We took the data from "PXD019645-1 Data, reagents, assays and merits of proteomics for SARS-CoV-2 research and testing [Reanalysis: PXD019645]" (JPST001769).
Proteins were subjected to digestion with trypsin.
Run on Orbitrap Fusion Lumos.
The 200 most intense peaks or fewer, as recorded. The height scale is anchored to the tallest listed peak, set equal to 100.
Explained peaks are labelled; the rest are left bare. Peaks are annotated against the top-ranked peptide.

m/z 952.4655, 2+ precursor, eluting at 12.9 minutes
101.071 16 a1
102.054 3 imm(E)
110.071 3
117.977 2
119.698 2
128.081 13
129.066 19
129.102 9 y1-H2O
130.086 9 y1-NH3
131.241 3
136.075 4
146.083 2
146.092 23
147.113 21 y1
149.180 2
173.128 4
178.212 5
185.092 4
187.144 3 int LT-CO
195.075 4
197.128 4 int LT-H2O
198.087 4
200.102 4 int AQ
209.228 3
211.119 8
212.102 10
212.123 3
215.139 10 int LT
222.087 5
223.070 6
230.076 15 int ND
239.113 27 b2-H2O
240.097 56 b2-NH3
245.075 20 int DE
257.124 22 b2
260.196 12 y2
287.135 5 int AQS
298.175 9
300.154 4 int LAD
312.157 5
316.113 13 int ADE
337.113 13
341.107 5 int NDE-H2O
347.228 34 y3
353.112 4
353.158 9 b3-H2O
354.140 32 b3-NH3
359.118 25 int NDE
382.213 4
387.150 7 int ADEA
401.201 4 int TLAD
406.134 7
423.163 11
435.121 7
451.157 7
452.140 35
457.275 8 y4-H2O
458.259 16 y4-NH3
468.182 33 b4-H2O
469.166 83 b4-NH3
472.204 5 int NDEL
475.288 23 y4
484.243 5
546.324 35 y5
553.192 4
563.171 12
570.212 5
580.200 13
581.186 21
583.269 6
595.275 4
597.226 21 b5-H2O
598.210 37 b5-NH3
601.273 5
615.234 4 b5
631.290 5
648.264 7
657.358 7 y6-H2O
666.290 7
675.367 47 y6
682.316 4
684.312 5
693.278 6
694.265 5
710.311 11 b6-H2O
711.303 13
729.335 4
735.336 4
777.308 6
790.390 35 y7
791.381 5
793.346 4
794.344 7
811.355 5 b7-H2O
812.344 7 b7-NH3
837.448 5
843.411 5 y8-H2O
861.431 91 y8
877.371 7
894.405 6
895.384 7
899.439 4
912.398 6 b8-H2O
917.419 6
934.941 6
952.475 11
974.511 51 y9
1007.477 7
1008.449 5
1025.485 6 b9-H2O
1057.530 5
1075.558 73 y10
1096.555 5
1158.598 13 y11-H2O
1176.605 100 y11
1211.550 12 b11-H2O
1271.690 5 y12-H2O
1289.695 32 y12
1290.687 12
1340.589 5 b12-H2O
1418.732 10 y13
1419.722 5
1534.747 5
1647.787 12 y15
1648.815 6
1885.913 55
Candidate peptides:
1. QQNDELTTLADEAQSLK, 99%
Modifications: none | Calculated monoisotopic mass: 1902.9171 Da | Bond coverage: 14 of 16 | Precursor neutral mass: 1902.916 Da